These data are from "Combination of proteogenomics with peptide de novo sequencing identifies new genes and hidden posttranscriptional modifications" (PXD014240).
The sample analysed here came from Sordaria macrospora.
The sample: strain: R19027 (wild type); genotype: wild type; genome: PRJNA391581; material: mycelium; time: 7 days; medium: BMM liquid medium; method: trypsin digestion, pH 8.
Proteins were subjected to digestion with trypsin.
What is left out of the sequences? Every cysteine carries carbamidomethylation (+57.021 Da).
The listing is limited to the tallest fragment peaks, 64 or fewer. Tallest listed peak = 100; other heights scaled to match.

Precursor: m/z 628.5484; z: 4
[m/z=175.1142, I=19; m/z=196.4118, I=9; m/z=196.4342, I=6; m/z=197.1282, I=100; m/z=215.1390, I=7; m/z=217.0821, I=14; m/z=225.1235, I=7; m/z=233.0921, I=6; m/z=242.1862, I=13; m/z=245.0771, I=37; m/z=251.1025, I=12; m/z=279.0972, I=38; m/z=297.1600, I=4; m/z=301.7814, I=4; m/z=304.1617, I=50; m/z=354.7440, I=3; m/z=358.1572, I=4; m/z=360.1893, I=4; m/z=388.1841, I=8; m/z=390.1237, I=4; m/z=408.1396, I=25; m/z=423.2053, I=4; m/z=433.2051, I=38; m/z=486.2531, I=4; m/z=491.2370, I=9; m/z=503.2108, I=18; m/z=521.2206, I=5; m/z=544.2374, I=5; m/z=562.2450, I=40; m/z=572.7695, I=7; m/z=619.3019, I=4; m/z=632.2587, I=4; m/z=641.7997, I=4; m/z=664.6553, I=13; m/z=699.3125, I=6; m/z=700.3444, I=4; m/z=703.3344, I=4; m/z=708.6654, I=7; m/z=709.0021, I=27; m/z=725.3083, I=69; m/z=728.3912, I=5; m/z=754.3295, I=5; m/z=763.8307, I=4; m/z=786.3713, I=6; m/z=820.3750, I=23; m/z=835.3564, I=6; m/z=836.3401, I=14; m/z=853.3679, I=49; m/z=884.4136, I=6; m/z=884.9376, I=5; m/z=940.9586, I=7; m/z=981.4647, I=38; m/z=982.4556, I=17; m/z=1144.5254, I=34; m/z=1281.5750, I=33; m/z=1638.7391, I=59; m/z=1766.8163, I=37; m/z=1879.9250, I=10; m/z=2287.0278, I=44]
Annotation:
m/z 304.1617: y2 +ER
m/z 433.2051: y3 +E
m/z 562.2450: y4 +E
m/z 725.3083: y5 +Y
m/z 853.3679: y6 +Q
m/z 981.4647: y7 +K
m/z 491.2370: y7^2
m/z 1144.5254: y8 +Y
m/z 572.7695: y8^2
m/z 1281.5750: y9 +H
m/z 1638.7391: y12 +LED
m/z 1766.8163: y13 +K
m/z 1879.9250: y14 +L
m/z 708.6654: y16^3 +DE
m/z 2287.0278: y17 +Y
m/z 225.1235: b2 +(pyro)-QL
m/z 388.1841: b3 +Y
m/z 503.2108: b4 +D
m/z 632.2587: b5 +E
m/z 544.2374: y4-H2O
m/z 835.3564: y6-H2O
m/z 836.3401: y6-NH3
m/z 754.3295: y11-H2O^2
m/z 884.9376: b14-H2O^2
m/z 197.1282: a2
m/z 360.1893: a3
m/z 217.0821: int(DE-CO)
m/z 242.1862: int(LK)
m/z 245.0771: int(DE)
m/z 251.1025: int(YD-CO)
m/z 279.0972: int(YD)
m/z 408.1396: int(YDE)
m/z 486.2531: int(DELK)
m/z 521.2206: int(LYDE)
Candidate sequences:
- (pyro)-QLYDELKLEDHYKQYEEER [99%]
Modifications: cyclisation to pyroglutamate on the N-terminus
Chemical formula: C112H163N27O39
Theoretical neutral mass: 2510.1601 Da
Bonds covered: 14 of 18
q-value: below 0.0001
Protein: Farnesyl diphosphate synthase (SMACR_03244, A0A8S9A2J7)
Protein positions: 295-313
Order not fixed by the main ion series: Q1-L2, L8-D10, E18-R19